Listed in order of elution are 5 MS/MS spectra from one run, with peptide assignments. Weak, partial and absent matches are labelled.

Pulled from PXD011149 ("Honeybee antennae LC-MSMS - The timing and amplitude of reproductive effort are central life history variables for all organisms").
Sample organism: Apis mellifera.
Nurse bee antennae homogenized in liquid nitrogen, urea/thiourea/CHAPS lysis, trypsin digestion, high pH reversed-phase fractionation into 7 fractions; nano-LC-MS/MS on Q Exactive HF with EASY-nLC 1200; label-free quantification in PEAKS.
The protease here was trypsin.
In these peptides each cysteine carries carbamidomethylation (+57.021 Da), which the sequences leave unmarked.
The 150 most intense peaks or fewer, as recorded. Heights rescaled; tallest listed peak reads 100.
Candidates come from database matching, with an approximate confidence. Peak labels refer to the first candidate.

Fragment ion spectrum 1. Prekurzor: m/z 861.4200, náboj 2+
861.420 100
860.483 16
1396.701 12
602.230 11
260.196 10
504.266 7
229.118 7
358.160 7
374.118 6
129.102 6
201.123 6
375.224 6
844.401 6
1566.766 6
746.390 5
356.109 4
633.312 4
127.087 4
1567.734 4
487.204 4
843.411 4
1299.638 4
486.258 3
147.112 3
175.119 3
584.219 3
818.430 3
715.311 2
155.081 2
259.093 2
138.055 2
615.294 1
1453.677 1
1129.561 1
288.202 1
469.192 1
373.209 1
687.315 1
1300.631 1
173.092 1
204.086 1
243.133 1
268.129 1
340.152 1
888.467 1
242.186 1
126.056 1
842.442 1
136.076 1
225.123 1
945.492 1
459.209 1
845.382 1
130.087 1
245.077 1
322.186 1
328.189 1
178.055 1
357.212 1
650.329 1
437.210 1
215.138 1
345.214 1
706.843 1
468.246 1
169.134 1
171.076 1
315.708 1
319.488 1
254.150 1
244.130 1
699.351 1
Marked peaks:
175.12	y1 +R
504.27	y8^2+
229.12	b2 +DI
358.16	b3 +E
487.20	b4 +E
602.23	b5 +D
715.31	b6 +I
340.15	b3-H2O
469.19	b4-H2O
584.22	b5-H2O
201.12	a2
459.21	a4
687.32	a6
861.42	p^2+
356.11	internal EED-H2O
374.12	internal EED
136.08	immonium Y
Top candidate: DIEEDIEVLGDYRR
Reliability: 60%
Measured neutral mass: 1720.825 Da

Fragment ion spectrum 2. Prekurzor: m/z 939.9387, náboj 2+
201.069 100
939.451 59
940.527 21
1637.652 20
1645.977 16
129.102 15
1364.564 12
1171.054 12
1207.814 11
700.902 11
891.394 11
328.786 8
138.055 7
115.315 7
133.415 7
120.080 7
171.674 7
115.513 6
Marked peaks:
1637.65	y12
120.08	immonium F
Top candidate: KIFRCEPCDTYFSR
Reliability: 60%
Measured neutral mass: 1877.863 Da

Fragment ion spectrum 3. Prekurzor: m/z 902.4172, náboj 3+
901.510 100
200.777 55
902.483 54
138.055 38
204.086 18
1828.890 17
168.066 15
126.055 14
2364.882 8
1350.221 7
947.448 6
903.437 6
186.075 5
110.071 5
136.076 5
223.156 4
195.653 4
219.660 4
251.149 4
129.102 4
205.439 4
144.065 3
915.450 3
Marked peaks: none made
Top candidate: no confident match
Measured neutral mass: 2704.230 Da

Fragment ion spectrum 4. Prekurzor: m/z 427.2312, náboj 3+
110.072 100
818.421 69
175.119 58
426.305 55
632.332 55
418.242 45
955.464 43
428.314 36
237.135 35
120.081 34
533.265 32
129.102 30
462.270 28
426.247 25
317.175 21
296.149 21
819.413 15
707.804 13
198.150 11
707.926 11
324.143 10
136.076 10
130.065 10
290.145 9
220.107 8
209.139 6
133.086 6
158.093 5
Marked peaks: none made
Top candidate: unidentified
Measured neutral mass: 1278.672 Da

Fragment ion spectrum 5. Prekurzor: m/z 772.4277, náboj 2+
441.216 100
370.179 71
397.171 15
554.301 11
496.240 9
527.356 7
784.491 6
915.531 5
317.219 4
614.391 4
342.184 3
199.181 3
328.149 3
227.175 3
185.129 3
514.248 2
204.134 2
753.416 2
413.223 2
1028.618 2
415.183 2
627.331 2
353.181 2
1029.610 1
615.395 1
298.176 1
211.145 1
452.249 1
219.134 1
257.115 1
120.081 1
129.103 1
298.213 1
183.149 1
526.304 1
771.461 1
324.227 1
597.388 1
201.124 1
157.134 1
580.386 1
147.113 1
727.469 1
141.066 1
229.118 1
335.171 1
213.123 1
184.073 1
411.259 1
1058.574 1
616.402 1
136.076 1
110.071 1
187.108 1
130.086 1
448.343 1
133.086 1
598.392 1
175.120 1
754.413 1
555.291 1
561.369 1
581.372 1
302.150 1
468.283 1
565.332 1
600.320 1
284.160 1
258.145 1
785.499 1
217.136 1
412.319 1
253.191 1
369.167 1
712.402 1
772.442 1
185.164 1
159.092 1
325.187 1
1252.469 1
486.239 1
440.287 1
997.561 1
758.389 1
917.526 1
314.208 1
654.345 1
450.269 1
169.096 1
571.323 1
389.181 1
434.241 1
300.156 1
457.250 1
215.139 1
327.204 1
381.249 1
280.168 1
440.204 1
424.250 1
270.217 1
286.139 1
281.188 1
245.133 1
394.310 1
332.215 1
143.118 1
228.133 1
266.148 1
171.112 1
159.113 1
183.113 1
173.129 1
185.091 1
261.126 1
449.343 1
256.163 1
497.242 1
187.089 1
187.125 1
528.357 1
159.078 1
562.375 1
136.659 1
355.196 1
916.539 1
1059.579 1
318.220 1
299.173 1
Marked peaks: none made
Top candidate: unknown
Measured neutral mass: 1542.841 Da